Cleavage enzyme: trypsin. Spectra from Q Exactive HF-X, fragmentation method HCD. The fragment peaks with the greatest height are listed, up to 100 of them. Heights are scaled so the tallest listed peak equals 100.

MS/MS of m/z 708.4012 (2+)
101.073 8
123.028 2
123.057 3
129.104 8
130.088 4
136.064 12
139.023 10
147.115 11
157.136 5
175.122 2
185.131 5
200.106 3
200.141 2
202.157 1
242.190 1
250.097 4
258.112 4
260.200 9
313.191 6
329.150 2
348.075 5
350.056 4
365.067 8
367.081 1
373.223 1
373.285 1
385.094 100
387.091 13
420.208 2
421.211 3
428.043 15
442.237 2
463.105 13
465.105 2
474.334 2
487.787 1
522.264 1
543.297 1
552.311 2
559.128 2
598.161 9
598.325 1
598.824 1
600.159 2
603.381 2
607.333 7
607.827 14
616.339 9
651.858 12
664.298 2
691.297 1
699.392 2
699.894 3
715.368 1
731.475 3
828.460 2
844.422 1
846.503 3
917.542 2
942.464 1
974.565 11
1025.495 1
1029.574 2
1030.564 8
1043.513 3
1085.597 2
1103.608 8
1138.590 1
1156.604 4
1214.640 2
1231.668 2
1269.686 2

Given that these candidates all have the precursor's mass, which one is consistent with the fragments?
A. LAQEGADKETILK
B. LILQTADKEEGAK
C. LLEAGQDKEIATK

A
b and y ions matched to peaks: 22 for A, 3 for B and 3 for C.

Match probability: 0.99
Peaks accounted for: 101.073: imm Q, 129.104: y1-18, 130.088: y1-17, 147.115: y1, 157.136: a2, 185.131: b2, 242.190: y2-18, 258.112: int. EGA, 260.200: y2, 313.191: b3, 329.150: int. AQE, 373.285: y3, 442.237: b4, 474.334: y4, 487.787: y9^2, 522.264: b10^2, 543.297: y10-18^2, 552.311: y10^2, 603.381: y5, 607.333: y11-18^2, 607.827: y11-17^2, 616.339: y11^2, 651.858: y12^2, 699.392: p-18^2, 699.894: p-18^2 isotope, 731.475: y6, 846.503: y7, 917.542: y8, 942.464: b9, 974.565: y9, 1025.495: b10-18, 1043.513: b10, 1085.597: y10-18, 1103.608: y10, 1138.590: b11-18, 1156.604: b11, 1214.640: y11-17, 1231.668: y11, 1269.686: b12